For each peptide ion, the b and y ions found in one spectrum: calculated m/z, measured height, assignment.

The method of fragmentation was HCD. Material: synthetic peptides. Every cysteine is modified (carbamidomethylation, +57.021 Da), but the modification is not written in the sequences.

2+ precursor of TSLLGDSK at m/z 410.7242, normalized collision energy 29
147.113;14 = y1+,
189.087;51 = b2+,
234.145;70 = y2+,
302.171;9 = b3+,
316.684;1 = y6++,
349.172;11 = y3+,
406.193;76 = y4+,
415.255;1 = b4+,
519.277;100 = y5+,
632.361;77 = y6+,
719.393;37 = y7+

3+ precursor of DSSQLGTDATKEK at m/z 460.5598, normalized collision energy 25
147.113;9 = y1+,
203.066;36 = b2+,
396.709;4 = y7++,
404.250;3 = y3+,
418.157;3 = b4+,
425.219;68 = y8++,
481.761;60 = y9++,
531.241;3 = b5+,
545.791;24 = y10++,
576.335;4 = y5+,
589.307;100 = y11++,
632.823;11 = y12++,
691.362;11 = y6+,
849.431;20 = y8+,
962.515;13 = y9+

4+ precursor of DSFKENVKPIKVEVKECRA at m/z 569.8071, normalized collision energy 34
203.066;12 = b2+,
332.166;12 = y5++,
381.700;20 = y6++,
406.187;16 = y3+,
443.583;26 = y11+++,
446.221;4 = y7++,
495.755;8 = y8++,
535.229;33 = y4+,
559.803;28 = y9++,
600.333;7 = y15+++,
616.345;13 = y10++,
643.031;12 = y16+++,
663.324;32 = y5+,
664.871;100 = y11++,
692.054;17 = y17+++,
721.315;16 = b6+,
728.919;6 = y12++,
762.393;19 = y6+,
820.384;18 = b7+,
891.435;22 = y7+,
990.504;15 = y8+,
1118.599;10 = y9+

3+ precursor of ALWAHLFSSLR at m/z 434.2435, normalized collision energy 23
175.119;10 = y1+,
185.128;24 = b2+,
288.203;3 = y2+,
430.243;49 = y7++,
462.267;7 = y4+,
465.761;16 = y8++,
558.801;100 = y9++,
609.336;16 = y5+,
615.343;10 = y10++,
722.420;15 = y6+,
859.478;4 = y7+

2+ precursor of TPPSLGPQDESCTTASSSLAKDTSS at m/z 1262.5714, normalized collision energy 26
199.108;31 = b2+,
496.277;36 = b5+,
537.251;23 = y5+,
553.298;25 = b6+,
608.289;26 = y6+,
808.405;17 = y8+,
893.436;21 = b9+,
895.437;13 = y9+,
982.469;23 = y10+,
1014.937;10 = y20++,
1022.479;14 = b10+,
1053.506;11 = y11+,
1109.511;8 = b11+,
1116.010;38 = b22++,
1163.521;100 = y23++,
1166.534;19 = b23++,
1210.050;13 = b24++,
1212.048;83 = y24++,
1370.589;9 = b13+,
1471.637;11 = b14+,
1502.664;13 = y15+,
1542.674;10 = b15+,
1631.707;10 = y16+,
1971.845;12 = y19+

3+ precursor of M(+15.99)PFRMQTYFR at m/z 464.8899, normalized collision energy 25
175.119;4 = y1+,
243.129;2 = y3++,
245.095;2 = b2+,
274.636;2 = b4++,
293.653;1 = y4++,
322.187;13 = y2+,
392.164;1 = b3+,
404.186;4 = b6++,
423.202;8 = y6++,
454.710;2 = b7++,
485.251;17 = y3+,
501.253;12 = y7++,
574.787;37 = y8++,
586.298;18 = y4+,
623.313;100 = y9++,
679.305;1 = b5+,
714.357;3 = y5+,
807.364;1 = b6+,
845.397;1 = y6+

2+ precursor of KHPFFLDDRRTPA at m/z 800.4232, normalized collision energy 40
187.108;45 = y2+,
266.161;65 = b2+,
288.155;10 = y3+,
358.196;20 = y6++,
363.214;5 = b3+,
444.257;45 = y4+,
472.251;4 = y8++,
510.282;6 = b4+,
545.786;8 = y9++,
600.358;77 = y5+,
619.320;13 = y10++,
657.351;3 = b5+,
667.846;100 = y11++,
715.385;16 = y6+,
736.376;11 = y12++,
830.411;2 = y7+,
1000.489;3 = b8+,
1334.685;4 = y11+

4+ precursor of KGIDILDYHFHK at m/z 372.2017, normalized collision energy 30
147.113;56 = y1+,
186.124;3 = b2+,
284.172;29 = y2+,
284.653;18 = y4++,
299.208;25 = b3+,
366.185;16 = y5++,
414.235;100 = b4+,
423.698;40 = y6++,
431.240;15 = y3+,
480.240;22 = y7++,
527.319;30 = b5+,
568.299;22 = y4+,
846.389;18 = y6+

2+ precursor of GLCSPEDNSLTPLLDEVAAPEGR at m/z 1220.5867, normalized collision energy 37
171.113;3 = b2+,
175.119;24 = y1+,
232.140;34 = y2+,
361.183;4 = y3+,
458.236;69 = y4+,
529.273;32 = y5+,
600.310;35 = y6+,
699.378;21 = y7+,
828.421;57 = y8+,
943.448;21 = y9+,
1056.532;15 = y10+,
1169.616;5 = y11+,
1266.669;100 = y12+

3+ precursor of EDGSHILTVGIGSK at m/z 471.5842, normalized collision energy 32
147.113;17 = y1+,
202.629;2 = y4++,
234.145;13 = y2+,
245.077;3 = b2+,
280.674;3 = y6++,
291.166;54 = y3+,
404.250;14 = y4+,
461.272;100 = y5+,
512.811;5 = y10++,
526.189;6 = b5+,
560.340;27 = y6+,
584.838;5 = y12++,
639.273;3 = b6+,
642.351;12 = y13++,
661.388;28 = y7+,
752.357;2 = b7+,
774.472;11 = y8+,
853.405;2 = b8+,
887.556;5 = y9+

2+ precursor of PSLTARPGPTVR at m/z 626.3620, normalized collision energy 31
175.119;2 = y1+,
185.092;1 = b2+,
274.187;1 = y2+,
298.176;1 = b3+,
391.735;1 = y7++,
399.224;1 = b4+,
427.254;1 = y8++,
470.261;1 = b5+,
477.778;1 = y9++,
489.772;1 = b10++,
534.320;1 = y10++,
539.306;1 = b11++,
577.836;1 = y11++,
626.362;100 = y6+,
780.436;1 = b8+,
978.537;1 = b10+,
1077.605;1 = b11+